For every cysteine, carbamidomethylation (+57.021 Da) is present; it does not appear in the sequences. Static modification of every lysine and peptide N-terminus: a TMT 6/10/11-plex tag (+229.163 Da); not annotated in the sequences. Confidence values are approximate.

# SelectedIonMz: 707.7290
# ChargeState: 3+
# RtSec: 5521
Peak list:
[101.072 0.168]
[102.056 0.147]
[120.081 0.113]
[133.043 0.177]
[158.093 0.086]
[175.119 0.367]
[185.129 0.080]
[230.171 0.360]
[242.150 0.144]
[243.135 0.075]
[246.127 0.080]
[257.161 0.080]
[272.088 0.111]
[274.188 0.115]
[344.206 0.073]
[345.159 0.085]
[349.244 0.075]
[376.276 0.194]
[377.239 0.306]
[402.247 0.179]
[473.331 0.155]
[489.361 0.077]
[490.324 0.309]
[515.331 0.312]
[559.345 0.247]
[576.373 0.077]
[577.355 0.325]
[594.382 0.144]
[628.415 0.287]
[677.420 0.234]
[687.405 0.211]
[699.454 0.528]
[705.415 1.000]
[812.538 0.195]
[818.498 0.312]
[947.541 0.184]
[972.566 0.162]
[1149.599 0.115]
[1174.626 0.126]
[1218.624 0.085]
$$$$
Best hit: FLSQIESDCLALLQVR
Confidence: near certain, 99%
Monoisotopic mass: 2120.1503 Da | Explained intensity: 88% | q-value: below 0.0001 | Protein's organism: Mus musculus | Order taken from the database: S7-D8
Annotation: Imm-Q (101.072); Imm-E (102.056); Imm-F (120.081); Imm-C(cam) (133.043); y1-17 (158.093); y1 (175.119); LA internal (185.129); cleaved tag (230.171); QI internal (242.150); IE internal (243.135); y2-17 (257.161); y2 (274.188); CLA internal (345.159); a1 (349.244); b1 (377.239); y3 (402.247); b2 (490.324); y4 (515.331); b3-18 (559.345); b3 (577.355); y5 (628.415); a4 (677.420); b4-18 (687.405); y6 (699.454); b4 (705.415); y7 (812.538); b5 (818.498); b6 (947.541); y8 (972.566); b8 (1149.599); y10 (1174.626)

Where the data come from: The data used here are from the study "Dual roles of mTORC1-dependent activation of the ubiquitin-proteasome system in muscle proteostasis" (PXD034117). Sample organism: Mus musculus. The sample: material: skeletal muscle. Proteins were proteolysed with trypsin. Acquisition was done on Q Exactive HF.